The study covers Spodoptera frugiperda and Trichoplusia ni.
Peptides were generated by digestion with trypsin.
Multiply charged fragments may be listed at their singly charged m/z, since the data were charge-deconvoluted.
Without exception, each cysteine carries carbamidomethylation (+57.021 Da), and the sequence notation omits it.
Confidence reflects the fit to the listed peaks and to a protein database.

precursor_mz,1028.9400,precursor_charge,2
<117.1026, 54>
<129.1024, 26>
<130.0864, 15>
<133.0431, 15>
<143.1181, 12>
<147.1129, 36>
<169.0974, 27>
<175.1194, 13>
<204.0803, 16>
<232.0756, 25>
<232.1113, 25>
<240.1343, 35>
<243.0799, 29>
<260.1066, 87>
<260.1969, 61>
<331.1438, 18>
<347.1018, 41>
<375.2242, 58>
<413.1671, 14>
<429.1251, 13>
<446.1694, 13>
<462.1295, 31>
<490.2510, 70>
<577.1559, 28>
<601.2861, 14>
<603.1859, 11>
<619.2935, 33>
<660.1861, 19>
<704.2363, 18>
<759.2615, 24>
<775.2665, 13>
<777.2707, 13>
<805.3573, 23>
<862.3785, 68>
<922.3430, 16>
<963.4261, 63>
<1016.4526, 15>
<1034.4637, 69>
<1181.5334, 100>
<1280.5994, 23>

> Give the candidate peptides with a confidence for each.
VCADDDTVFATGGEEN(+0.98)DLK
Reliability: confident, 99%

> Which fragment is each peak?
{"y1": 147.1129, "y2": 260.1969, "y3": 375.2242, "y4": 490.2510, "y5": 619.2935, "y7": 805.3573, "y8": 862.3785, "y9": 963.4261, "y10": 1034.4637, "y11": 1181.5334, "y12": 1280.5994, "b2": 260.1066, "b3": 331.1438, "b4": 446.1694, "b7": 777.2707, "y1-H2O": 129.1024, "y1-NH3": 130.0864, "y5-H2O": 601.2861, "y10-H2O": 1016.4526, "b7-H2O": 759.2615, "a2": 232.1113, "int(CA-CO)": 204.0803, "int(CA)": 232.0756, "int(CAD)": 347.1018, "int(CADD)": 462.1295, "imm. C(cam)": 133.0431}

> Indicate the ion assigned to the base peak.
Identity of m/z 1181.5334: y11 - the last 11 residues (FATGGEENDLK), charge 1+.

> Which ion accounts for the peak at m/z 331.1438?
The ion observed at m/z 331.1438 is b3. It represents the first 3 residues (VCA), charge 1+.